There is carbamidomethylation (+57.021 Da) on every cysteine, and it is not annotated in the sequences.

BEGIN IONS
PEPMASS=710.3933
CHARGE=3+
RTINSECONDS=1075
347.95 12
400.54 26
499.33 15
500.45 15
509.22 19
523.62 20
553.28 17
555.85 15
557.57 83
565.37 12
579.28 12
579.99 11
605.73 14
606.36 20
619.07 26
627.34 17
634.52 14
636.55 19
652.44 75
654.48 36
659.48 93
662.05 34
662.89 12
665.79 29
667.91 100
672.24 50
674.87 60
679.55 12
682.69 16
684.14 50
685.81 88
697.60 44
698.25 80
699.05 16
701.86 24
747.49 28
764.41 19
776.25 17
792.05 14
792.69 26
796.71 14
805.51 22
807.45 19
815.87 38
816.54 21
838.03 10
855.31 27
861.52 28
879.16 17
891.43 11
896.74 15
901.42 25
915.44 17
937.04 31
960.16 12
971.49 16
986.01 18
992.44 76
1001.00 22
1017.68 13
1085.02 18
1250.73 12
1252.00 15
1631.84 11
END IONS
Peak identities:
634.52  y5
509.22  y9 2+
815.87  y15 2+
937.04  y17 2+
1001.00  y18 2+
667.91  y18 3+
499.33  b4
636.55  b5
764.41  b7
557.57  b10 2+
1250.73  b11
698.25  b13 2+
855.31  b16 2+
992.44  b18 2+
861.52  y8-H2O
747.49  y14 2+ or b7-NH3
Proposed peptide: KKIEHGALVHHSGTITCLK
Assignment confidence: firm, 99%
PTMs: only the fixed ones | Molecular formula: C93H157N29O26S | Calculated mass: 2128.1575 Da | Backbone bonds with an ion: 11 of 18 | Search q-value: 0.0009 | Organism: Homo sapiens | Neutral mass: 2128.158 Da | Order taken from the database: I3-E4, G6-A7, L8-H10, S12-G13, I15-T16, C17-L18

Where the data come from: The sample was sourced from Homo sapiens. Conditions of this sample: material: cultured cells; health: colorectal cancer; mixed cell lines: SW480 (non-metastatic) and SW620 (metastatic). Proteolysis: trypsin. Instrument for these spectra: LTQ Orbitrap Velos. Fragment tolerance: 0.5 m/z.